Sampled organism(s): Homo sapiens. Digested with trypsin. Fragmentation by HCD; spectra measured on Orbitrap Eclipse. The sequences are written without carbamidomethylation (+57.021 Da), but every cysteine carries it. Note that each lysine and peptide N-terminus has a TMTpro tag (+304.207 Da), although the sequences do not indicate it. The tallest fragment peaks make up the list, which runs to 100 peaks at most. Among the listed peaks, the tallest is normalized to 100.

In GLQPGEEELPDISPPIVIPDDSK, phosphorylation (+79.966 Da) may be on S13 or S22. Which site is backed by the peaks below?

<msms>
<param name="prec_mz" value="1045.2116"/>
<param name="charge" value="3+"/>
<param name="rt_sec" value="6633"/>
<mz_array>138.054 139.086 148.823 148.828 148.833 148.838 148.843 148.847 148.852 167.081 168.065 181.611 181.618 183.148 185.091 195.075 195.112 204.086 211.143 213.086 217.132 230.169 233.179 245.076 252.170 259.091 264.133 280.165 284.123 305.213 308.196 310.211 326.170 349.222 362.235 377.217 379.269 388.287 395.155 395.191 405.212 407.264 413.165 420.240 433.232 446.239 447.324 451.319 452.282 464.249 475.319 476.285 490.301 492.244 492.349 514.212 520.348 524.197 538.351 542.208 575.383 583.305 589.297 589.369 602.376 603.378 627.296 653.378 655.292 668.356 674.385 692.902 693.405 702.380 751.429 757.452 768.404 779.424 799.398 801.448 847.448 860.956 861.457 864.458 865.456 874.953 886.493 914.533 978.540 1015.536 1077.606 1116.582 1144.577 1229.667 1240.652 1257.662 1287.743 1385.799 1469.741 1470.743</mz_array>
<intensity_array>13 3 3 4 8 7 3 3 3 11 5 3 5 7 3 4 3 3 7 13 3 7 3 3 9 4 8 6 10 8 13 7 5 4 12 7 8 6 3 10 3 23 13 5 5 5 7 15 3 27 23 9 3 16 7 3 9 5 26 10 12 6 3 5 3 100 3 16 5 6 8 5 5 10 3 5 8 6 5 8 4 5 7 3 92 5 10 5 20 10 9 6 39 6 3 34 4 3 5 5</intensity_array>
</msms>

Looking at y2 at 538.351, y5 at 865.456 and y6 at 978.540, the match is with S13, not with S22. The site is S13, that is, GLQPGEEELPDIS(ph)PPIVIPDDSK.

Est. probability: 0.99
Explained peaks:
y1	451.319
y2	538.351
y3	653.378
y4	768.404
y5	865.456
y5^2	433.232
y6	978.540
y7	1077.606
y9	1287.743
y10^2	692.902
b1	362.235
b2	475.319
b3	603.378
b5	757.452
b6	886.493
b7	1015.536
b8	1144.577
b9	1257.662
b11	1469.741
y5-H2O	847.448
a2	447.324
a3	575.383
a8	1116.582
a9	1229.667
int LP-CO	183.148
int PD-CO	185.091
int PP	195.112
int LP	211.143
int PD	213.086
int EE	259.091
int PGE	284.123
int PPI	308.196
int PIV	310.211
int LPD	326.170
int PPIV	407.264
int PGEE	413.165
int PPIVI	520.348
int PGEEE	542.208
int PGEEEL	655.292
whole tag	305.213
y10^2 isotope	693.405
b11 isotope	1470.743